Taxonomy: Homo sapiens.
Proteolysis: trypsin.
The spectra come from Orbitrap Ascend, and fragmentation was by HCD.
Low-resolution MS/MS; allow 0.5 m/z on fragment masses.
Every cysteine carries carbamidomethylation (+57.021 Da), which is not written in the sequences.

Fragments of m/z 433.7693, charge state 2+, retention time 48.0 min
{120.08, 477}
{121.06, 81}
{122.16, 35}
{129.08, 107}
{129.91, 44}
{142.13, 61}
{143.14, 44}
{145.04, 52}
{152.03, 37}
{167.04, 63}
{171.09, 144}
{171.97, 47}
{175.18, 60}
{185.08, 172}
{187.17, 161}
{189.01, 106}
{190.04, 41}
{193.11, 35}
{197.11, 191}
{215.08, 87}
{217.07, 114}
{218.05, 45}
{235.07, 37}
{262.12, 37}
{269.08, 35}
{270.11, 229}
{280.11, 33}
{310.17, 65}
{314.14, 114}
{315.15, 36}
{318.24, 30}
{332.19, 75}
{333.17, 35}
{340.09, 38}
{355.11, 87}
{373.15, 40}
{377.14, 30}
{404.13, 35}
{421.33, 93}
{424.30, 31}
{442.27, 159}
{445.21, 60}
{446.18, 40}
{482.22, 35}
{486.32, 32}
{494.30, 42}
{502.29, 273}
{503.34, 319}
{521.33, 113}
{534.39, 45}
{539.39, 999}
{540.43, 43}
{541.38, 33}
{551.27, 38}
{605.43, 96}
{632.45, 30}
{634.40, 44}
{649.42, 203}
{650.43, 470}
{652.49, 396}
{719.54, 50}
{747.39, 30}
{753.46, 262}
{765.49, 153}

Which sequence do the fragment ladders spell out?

The precursor at m/z 433.7693 with charge 2+ has a neutral mass of 865.524 Da.

For the y series, read from the C-terminus and start from water plus a proton (19.018):
y ion 185.08: +166.06 = an unread stretch
y ion 355.11: +170.03 = a mass that would fit A + V, or G + L/I
y ion 442.27: +87.16 = S
y ion 539.39: +97.12 = P
y ion 652.49: +113.10 = L/I
y ion 753.46: +100.97 = T
Step from the last y ion to MH+: 113.07 = L/I

Sequence with mass gaps: LTLPS[gap 170.03][gap 166.06]. Leu and Ile weigh the same, so both are written L.

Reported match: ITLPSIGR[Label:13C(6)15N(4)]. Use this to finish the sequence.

170.03 = IG (calculated 170.106)
166.06 = R[Label:13C(6)15N(4)] (calculated 166.109)
Its calculated mass is 865.526 Da, and the precursor gives 865.524.

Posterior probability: 0.99
Fragment assignments: y1 at 185.08; a2 at 187.17; b2-H2O at 197.11; b2 at 215.08; y5(2+) at 270.11; b3-H2O at 310.17; y3 at 355.11; y4-H2O at 424.30; y4 at 442.27; b5-H2O at 494.30; y5-H2O at 521.33; y5 at 539.39; y5+i at 540.43; y6-H2O at 634.40; y6 at 652.49; y7 at 753.46